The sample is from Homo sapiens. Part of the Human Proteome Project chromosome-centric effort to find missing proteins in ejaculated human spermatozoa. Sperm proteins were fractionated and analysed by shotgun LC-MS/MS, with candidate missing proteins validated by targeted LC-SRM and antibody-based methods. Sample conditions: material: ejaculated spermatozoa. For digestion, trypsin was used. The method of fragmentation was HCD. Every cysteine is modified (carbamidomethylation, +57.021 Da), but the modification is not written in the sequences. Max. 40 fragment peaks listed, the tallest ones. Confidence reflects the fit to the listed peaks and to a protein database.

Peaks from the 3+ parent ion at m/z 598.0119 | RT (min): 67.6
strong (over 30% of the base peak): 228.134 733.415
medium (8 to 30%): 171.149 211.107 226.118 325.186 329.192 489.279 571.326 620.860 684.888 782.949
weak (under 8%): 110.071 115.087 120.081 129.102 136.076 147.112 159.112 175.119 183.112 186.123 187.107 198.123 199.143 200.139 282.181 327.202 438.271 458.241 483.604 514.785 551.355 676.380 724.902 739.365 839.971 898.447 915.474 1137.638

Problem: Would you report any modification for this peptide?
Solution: None.

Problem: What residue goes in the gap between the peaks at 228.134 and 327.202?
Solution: Peak-to-peak difference 99.068; matches valine (V), residue mass 99.068.

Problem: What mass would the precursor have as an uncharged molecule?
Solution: Using (m/z − 1.00728) × 3, the mass is 1791.014 Da.

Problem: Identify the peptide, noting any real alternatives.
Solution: LNVPQVLLPFGREPGR
Reliability: 0.99

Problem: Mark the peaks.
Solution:
y13²⁺	733.415
b2	228.134
y11²⁺	620.860
y13³⁺	489.279
int PQ	226.118
y12²⁺	684.888
y3	329.192
y10²⁺	571.326
y14²⁺	782.949
b2-NH3	211.107
int VPQ	325.186
y8-NH3	898.447
int PQVL	438.271
a2	200.139
b3	327.202
y8	915.474
y9²⁺	514.785
y15²⁺	839.971
y12-NH3²⁺	676.380
y1	175.119
int PQ-CO	198.123
y13-NH3²⁺	724.902
immonium F	120.081
int PQVLL	551.355